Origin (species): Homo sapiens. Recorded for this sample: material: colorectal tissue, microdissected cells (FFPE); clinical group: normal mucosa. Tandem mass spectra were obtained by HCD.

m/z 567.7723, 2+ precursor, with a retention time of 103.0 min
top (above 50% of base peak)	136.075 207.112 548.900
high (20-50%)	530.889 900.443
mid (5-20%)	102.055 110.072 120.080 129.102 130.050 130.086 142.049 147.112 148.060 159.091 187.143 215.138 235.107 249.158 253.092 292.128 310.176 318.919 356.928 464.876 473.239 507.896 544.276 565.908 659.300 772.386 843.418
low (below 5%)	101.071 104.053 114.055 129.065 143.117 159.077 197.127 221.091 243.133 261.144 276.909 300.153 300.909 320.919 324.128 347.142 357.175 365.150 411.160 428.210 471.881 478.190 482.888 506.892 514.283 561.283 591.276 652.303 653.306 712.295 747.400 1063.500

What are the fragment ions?
147.112 [y1+ +K], 310.176 [y2+ +Y], 473.239 [y3+ +Y], 544.276 [y4+ +A], 659.300 [y5+ +D], 772.386 [y6+ +L], 843.418 [y7+ +A], 900.443 [y8+ +G], 1063.500 [y9+ +Y], 235.107 [b2+ +AY], 292.128 [b3+ +G], 591.276 [b6+ +ALD], 129.102 [y1-H2O+], 130.086 [y1-NH3+], 207.112 [a2+], 101.071 [internal GA-CO], 129.065 [internal GA], 221.091 [internal YG], 300.153 [internal ALD], 357.175 [internal GALD], 136.075 [immonium Y]

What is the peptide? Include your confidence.
AYGALDAYYK
Est. probability: 0.90

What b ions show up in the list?
b2, b3 and b6.

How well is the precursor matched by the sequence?
A theoretical m/z of 567.7769 puts the error at -8.2 ppm.